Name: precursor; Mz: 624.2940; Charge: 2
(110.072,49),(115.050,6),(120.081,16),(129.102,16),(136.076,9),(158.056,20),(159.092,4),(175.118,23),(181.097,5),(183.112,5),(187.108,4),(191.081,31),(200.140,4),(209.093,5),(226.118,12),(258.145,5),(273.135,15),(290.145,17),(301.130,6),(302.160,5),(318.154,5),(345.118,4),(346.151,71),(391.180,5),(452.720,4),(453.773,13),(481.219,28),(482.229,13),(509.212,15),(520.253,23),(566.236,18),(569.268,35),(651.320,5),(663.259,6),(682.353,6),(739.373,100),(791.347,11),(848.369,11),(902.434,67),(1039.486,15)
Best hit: [Gln->pyro-Glu]-QPHYGISSYGR (0.99)
Mods: cyclisation to pyroglutamate on the N-terminus
Monoisotopic mass: 1246.5731 Da
Precursor mass error: +0.3 ppm
Intensity explained: 76%
Bond coverage: 7 of 10
Measured neutral mass: 1246.573 Da
Order not shown by the fragments: Q1-P2, S8-G10
Labelled peaks: 175.118 is y1 +R; 482.229 is y4 +SYG; 569.268 is y5 +S; 682.353 is y6 +I; 739.373 is y7 +G; 902.434 is y8 +Y; 1039.486 is y9 +H; 520.253 is y9 2+; 209.093 is b2 +[Gln->pyro-Glu]-QP; 346.151 is b3 +H; 509.212 is b4 +Y; 566.236 is b5 +G; 191.081 is b2-H2O; 181.097 is a2; 318.154 is a3; 481.219 is a4; 258.145 is int. GIS; 273.135 is int. HY-CO; 301.130 is int. HY; 110.072 is H immonium; 136.076 is Y immonium

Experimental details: Protease used: trypsin. MS used: Q Exactive.